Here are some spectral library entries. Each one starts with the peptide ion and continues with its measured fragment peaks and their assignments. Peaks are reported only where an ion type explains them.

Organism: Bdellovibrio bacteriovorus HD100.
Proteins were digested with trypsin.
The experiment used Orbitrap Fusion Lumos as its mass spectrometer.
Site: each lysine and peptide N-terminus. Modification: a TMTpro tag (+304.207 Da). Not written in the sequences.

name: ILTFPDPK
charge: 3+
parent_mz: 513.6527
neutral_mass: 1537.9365
mz: [120.081,185.092,213.087,274.690,305.214,332.203,360.154,380.729,390.303,418.297,451.319,503.387,531.382,548.372,604.434,614.419,632.429,645.388,663.397,751.502,760.451,761.488,779.497,991.574]
y: [31,13,23,44,7,2,3,4,10,32,38,1,25,100,3,36,45,1,10,8,8,9,12,2]
annotation: ["immonium F","int(PD-CO)","int(PD)","y2 2+","intact tag","y3 2+","int(FPD)","y4 2+","a1","b1","y1","a2","b2","y2","a3","b3-H2O","b3","y3-H2O","y3","a4","y4","b4-H2O","b4","b6"]
Conf.: 99%

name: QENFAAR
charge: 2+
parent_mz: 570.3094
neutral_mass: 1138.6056
mz: [175.118,300.167,305.215,433.271,464.261,561.794,562.315,578.303,676.355,707.343,823.427,894.463]
y: [100,12,15,17,16,18,23,55,71,23,42,29]
annotation: ["y1","y3-NH3","intact tag","b1","y4","precursor-NH3 2+","b2","y5","b3","y6","b4","b5"]
Conf.: 99%

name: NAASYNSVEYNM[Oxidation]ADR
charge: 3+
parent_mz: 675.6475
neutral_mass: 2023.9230
mz: [136.075,175.119,202.082,251.103,290.146,361.182,365.145,419.257,444.221,490.293,533.335,558.263,561.332,622.259,630.353,648.363,721.324,785.323,793.413,811.428,850.369,896.357,914.362,925.458,949.438,994.488,1013.429,1036.469]
y: [62,19,8,9,9,12,9,19,12,50,8,20,68,16,52,100,49,31,12,26,71,8,41,10,22,14,14,26]
annotation: ["immonium Y","y1","int(NS)","int(SY)","y2","y3","int(SYN)","b1","y4-CH4SO","b2","a3","y5-CH4SO","b3","y5","b4-H2O","b4","y6-CH4SO","y6","b5-H2O","b5","y7-CH4SO","y7-H2O","y7","b6","y8-CH4SO","b7-H2O","y8","y9-CH4SO"]
Conf.: 99%